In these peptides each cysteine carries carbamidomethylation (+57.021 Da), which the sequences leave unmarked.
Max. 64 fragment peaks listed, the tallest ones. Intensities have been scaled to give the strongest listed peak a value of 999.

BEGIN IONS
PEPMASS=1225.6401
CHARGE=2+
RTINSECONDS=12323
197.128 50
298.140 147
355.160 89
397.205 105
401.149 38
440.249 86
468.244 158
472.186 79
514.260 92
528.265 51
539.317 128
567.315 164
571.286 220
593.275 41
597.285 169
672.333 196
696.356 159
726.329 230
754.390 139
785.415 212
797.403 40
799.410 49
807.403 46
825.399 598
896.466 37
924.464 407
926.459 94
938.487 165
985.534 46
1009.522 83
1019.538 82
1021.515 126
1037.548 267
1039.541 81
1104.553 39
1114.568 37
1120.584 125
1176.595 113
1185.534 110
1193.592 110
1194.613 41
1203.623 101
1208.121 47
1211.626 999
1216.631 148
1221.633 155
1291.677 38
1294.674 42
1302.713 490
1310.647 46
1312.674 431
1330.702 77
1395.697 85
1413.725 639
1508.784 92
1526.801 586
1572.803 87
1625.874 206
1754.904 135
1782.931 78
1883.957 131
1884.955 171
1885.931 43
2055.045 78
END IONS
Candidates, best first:
1) VPAEGLEEVLTTPETVLTGHTEK (99%)
PTMs: none
Chemical formula: C107H176N26O39
Bond coverage: 15 of 22
Source protein: Coronin-7 (CORO7, P57737)
Location: 574-596
Organism: Homo sapiens
Observed mass: 2449.266 Da
Residues whose order the peaks leave open: V1-P2, A3-E4, G5-L6, T15-V16, H20-K23
Marked peaks:
- y11, 1211.626
- y13, 1413.725
- b8, 825.399
- y14, 1526.801
- y12, 1312.674
- b9, 924.464
- b10, 1037.548
- y5, 571.286
- y7, 785.415
- y15, 1625.874
- y6, 672.333
- y17 M+1, 1884.955
- int(PAEGLE), 597.285
- b6, 567.315
- b7, 696.356
- int(PAEGL), 468.244
- b12-H2O, 1221.633
- precursor-H2O++, 1216.631
- int(PAE), 298.140
- y16, 1754.904
- y17, 1883.957
- a6, 539.317
- b11-H2O, 1120.584
- b4, 397.205
- y14-H2O, 1508.784
- y4, 514.260
- int(PAEG), 355.160
- y13-H2O, 1395.697
- b10-H2O, 1019.538
- b2, 197.128
- y9, 985.534
- y12-H2O, 1294.674
- y11-NH3, 1194.613
- a8, 797.403
- a9, 896.466
- y10, 1114.568

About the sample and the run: Species: Homo sapiens. Sample conditions: material: peripheral blood mononuclear cell nuclear extract; treatment: none (nuclear proteome); extract: nuclear extract, FASP digest; method: label-free, SAX fractionation; fraction: SAX pH 3. Enzyme used for proteolysis: trypsin. Acquired with HCD fragmentation.